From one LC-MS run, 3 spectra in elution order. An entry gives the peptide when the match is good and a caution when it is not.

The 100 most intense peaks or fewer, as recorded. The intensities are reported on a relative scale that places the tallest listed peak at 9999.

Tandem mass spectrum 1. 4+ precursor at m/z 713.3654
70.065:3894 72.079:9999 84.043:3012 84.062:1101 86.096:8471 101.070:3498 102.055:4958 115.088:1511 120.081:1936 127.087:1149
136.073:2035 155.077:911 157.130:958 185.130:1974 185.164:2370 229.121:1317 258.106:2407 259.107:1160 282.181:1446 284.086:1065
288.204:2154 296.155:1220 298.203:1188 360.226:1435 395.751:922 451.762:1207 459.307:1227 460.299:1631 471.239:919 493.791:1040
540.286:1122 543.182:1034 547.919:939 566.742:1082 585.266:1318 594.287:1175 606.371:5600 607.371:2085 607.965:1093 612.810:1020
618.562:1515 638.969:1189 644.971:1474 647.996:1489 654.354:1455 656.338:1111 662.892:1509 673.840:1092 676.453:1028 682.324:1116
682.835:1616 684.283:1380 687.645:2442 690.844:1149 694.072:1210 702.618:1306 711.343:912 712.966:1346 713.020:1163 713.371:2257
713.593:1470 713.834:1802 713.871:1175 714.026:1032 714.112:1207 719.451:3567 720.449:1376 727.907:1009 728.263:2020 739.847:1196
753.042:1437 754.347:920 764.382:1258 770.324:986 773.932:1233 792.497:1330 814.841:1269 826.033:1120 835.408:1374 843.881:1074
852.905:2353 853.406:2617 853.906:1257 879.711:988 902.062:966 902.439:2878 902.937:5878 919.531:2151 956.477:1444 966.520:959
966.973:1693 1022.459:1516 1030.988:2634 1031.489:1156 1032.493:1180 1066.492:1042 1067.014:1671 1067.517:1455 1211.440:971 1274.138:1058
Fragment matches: 70.065 Imm-P, 72.079 Imm-V, 84.043 Imm-E-H2O, 86.096 Imm-L/I, 101.070 Imm-Q, 102.055 a1, 120.081 Imm-F, 288.204 y2, 360.226 y5²⁺, 395.751 y6²⁺, 451.762 y7-NH3²⁺, 459.307 y3, 543.182 b4, 606.371 y4, 607.371 y4+i, 673.840 b12-NH3²⁺, 711.343 b19³⁺, 713.371 p⁴⁺, 719.451 y5, 720.449 y5+i, 728.263 b6, 843.881 b15-H2O²⁺, 852.905 b15²⁺, 853.406 b15²⁺+i, 853.906 b15²⁺+2i, 902.439 b16²⁺, 902.937 b16²⁺+i, 919.531 y7, 1022.459 b18-NH3²⁺, 1030.988 b18²⁺, 1031.489 b18²⁺+i, 1066.492 b19²⁺
Suggested sequence: EEHM(ox)NAPGLVIRPDEVQEALFK(carb)LR, probability 40% or another sequence or form, probability 60%

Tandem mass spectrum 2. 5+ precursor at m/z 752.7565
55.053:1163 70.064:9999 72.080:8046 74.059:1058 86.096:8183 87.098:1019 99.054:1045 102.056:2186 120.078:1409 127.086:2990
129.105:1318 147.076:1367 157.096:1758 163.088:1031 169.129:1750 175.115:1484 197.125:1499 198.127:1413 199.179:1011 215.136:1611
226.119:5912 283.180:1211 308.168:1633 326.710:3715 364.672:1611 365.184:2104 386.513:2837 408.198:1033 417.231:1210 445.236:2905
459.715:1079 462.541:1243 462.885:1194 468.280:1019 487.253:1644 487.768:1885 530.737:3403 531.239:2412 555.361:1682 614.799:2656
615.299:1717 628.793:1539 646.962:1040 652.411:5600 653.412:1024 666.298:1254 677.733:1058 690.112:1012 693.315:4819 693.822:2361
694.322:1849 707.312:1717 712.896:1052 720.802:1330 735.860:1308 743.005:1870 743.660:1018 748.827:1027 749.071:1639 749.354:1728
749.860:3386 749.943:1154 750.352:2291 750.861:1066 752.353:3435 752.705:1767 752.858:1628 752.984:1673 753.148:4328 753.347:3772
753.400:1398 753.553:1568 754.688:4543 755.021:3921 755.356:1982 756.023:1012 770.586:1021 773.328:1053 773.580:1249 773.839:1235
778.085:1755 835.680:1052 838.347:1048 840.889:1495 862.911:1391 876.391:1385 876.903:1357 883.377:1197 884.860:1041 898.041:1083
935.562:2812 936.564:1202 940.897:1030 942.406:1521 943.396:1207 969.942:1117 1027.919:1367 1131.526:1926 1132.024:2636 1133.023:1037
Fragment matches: 70.064 Imm-P, 72.080 Imm-V, 86.096 Imm-L/I, 102.056 Imm-E, 120.078 Imm-F, 175.115 y1, 226.119 internal PQ, 308.168 b3, 326.710 y6²⁺, 364.672 b7²⁺, 386.513 b12³⁺, 408.198 b8²⁺, 445.236 b4, 462.541 b14³⁺, 468.280 y9²⁺, 530.737 b11²⁺, 531.239 b11²⁺+i, 555.361 y5, 628.793 b13²⁺, 652.411 y6, 653.412 y6+i, 693.315 b14²⁺, 693.822 b14²⁺+i, 694.322 b14²⁺+2i, 749.354 p-NH3⁵⁺, 749.860 b15²⁺, 840.889 y16²⁺, 876.391 y17²⁺, 935.562 y9, 936.564 y9+i, 942.406 b27³⁺, 1131.526 y21²⁺, 1132.024 y21²⁺+i
Suggested sequence: HAVHPGESMGGPVELPQVWAFSADDGDPSVPGPILR + a calcium ion in place of two protons (+37.947 Da) (site open), probability 40% or another sequence or form, probability 60%

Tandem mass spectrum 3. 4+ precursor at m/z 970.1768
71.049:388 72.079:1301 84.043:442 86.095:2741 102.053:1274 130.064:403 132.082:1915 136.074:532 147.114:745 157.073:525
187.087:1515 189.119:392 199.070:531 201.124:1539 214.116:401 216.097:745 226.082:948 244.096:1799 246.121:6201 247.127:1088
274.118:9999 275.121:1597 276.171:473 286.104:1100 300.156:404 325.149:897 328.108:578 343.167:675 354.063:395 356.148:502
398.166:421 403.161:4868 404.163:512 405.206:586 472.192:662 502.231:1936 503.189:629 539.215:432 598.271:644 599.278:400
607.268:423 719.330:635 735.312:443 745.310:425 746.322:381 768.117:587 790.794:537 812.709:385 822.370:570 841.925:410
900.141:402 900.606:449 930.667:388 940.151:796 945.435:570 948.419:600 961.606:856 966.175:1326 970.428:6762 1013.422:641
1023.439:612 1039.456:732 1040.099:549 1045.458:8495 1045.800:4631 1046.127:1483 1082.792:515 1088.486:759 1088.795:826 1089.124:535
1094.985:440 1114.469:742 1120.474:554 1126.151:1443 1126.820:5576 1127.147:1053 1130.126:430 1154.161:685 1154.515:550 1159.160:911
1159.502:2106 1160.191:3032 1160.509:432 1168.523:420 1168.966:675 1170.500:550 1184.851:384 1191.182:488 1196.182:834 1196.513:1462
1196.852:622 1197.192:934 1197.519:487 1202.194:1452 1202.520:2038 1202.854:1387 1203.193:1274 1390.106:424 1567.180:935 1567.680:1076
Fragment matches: 72.079 Imm-V, 84.043 Imm-E-H2O, 86.095 Imm-L/I, 102.053 Imm-E, 246.121 a2, 247.127 a2+i, 274.118 b2, 275.121 b2+i, 276.171 y2, 300.156 internal LEG, 356.148 internal EPE, 403.161 b3, 404.163 b3+i, 405.206 y3, 502.231 b4, 598.271 b5-H2O, 599.278 b5-H2O+i, 607.268 y5, 745.310 b6, 790.794 y13²⁺, 822.370 y7, 948.419 y32⁴⁺, 1023.439 y9, 1168.523 y20²⁺, 1170.500 y10, 1567.180 y27²⁺, 1567.680 y27²⁺+i
Suggested sequence: SWEVNEPEELETVLETLEGIQDEFNSSQSDETR with a potassium ion in place of a proton (+37.956 Da) (unlocalised), probability 40% or another sequence or form, probability 60%

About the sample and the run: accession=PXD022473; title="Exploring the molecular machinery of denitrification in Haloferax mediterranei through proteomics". Origin (species): Haloferax mediterranei ATCC 33500. Conditions of this sample: strain: R-4 (ATCC 33500); material: membrane fraction (detergent micelles); genotype: wild type; treatment: anaerobic with 50 mM nitrate (denitrifying); time: 6 days anaerobic incubation; medium: 20% salt water with 0.5% yeast extract; extract: Triton X-100 solubilised membrane proteins; method: reversed-phase peptide LC, positive ESI QTOF, Auto MS/MS. Digestion was done with trypsin. Fragmentation type: CID.